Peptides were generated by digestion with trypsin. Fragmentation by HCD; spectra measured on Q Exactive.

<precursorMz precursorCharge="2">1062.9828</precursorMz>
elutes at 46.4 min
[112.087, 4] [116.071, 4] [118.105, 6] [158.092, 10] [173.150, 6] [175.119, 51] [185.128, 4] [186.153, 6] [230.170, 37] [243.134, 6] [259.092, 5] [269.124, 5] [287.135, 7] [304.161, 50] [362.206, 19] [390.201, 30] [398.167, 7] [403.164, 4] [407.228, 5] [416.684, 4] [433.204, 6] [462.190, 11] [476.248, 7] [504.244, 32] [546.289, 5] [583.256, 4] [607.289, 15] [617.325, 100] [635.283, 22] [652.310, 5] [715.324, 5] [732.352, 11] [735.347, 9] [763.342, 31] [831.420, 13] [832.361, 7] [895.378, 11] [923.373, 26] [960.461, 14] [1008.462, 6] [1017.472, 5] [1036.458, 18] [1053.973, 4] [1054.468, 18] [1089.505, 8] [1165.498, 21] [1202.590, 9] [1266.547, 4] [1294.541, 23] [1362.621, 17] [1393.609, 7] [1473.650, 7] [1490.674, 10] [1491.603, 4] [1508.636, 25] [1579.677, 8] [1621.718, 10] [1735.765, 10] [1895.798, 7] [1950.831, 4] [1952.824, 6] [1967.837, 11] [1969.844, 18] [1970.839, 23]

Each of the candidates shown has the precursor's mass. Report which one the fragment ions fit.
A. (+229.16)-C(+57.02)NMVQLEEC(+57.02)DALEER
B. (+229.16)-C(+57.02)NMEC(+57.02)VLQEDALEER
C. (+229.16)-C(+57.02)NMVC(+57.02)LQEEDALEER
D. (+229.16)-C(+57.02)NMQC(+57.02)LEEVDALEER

D; (+229.16)-C(+57.02)NMQC(+57.02)LEEVDALEER. Looking at matched b and y ions, we get 16 for A, 16 for B, 16 for C and 26 for D.

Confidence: very strong
Annotation: 617.325 is y5 | 175.119 is y1 | 304.161 is y2 | 230.170 is whole tag | 504.244 is b2 | 763.342 is b4 | 390.201 is b1 | 923.373 is b5 | 1508.636 is b10 | 1294.541 is b8 | 635.283 is b3 | 1165.498 is b7 | 362.206 is a1 | 1054.468 is prec-17(2+) | 1036.458 is b6 | 1362.621 is y11 | 607.289 is a3 | 960.461 is y8 | 831.420 is y7 | 895.378 is a5 | 732.352 is y6 | 158.092 is y1-17 | 1490.674 is y12 | 1621.718 is y13 | 1735.765 is y14 | 735.347 is a4 | 1202.590 is y10 | 1089.505 is y9 | 1579.677 is b11 | 476.248 is a2 | 1393.609 is b9 | 1473.650 is y12-17 | 287.135 is y2-17 | 1008.462 is a6 | 433.204 is y3 | 243.134 is LE internal | 546.289 is y4 | 715.324 is y6-17 | 259.092 is EE internal | 1491.603 is b10-17 | 1266.547 is a8 | 112.087 is imm(R-17) | 403.164 is C(+57.02)LE internal | 185.128 is AL internal | 1053.973 is prec-18(2+) | 1950.831 is b14